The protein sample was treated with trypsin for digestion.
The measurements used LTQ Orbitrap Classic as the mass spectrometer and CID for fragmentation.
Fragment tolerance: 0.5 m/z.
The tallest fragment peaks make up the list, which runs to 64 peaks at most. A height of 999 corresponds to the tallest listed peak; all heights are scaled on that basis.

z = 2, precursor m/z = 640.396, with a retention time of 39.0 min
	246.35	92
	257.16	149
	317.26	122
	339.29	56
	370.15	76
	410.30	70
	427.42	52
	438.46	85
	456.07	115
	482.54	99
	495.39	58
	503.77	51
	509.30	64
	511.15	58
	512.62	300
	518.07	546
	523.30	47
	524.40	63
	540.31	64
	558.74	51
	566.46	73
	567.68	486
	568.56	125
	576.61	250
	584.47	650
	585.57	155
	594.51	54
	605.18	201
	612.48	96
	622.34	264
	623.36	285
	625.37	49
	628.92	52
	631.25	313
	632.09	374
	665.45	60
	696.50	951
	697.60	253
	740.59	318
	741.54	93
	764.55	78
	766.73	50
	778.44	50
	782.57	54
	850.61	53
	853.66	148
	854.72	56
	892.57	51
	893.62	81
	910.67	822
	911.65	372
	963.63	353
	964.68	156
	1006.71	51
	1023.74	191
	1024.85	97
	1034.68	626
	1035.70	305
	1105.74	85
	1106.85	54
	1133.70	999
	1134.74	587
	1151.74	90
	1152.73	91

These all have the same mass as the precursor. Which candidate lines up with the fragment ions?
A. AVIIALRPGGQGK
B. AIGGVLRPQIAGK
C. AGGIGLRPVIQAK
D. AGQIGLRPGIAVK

D, sequence AGQIGLRPGIAVK. Matching b and y ions: 3 for A, 7 for B, 7 for C and 24 for D.

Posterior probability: 0.99
Identified fragments: 1133.70 -> b12 | 696.50 -> b7 | 910.67 -> y9 | 584.47 -> y6 | 1034.68 -> b11 | 1134.74 -> b12 iso1 | 518.07 -> b11++ | 911.65 -> y9 iso1 | 963.63 -> b10 | 740.59 -> y7 | 631.25 -> p-H2O++ | 1035.70 -> b11 iso1 | 512.62 -> y10++ | 697.60 -> b7 iso1 | 576.61 -> y11++ | 605.18 -> y12++ | 1023.74 -> y10 | 964.68 -> b10 iso1 | 585.57 -> y6 iso1 | 257.16 -> b3 | 853.66 -> y8 | 317.26 -> y3 | 456.07 -> y9++ | 482.54 -> b10++ | 1024.85 -> y10 iso1 | 741.54 -> y7 iso1 | 246.35 -> y2 | 1151.74 -> y11 | 1105.74 -> a12 | 893.62 -> y9-NH3 | 370.15 -> b4 | 566.46 -> y6-H2O | 410.30 -> b5-NH3 | 540.31 -> b6 | 854.72 -> y8 iso1 | 850.61 -> b9 | 523.30 -> b6-NH3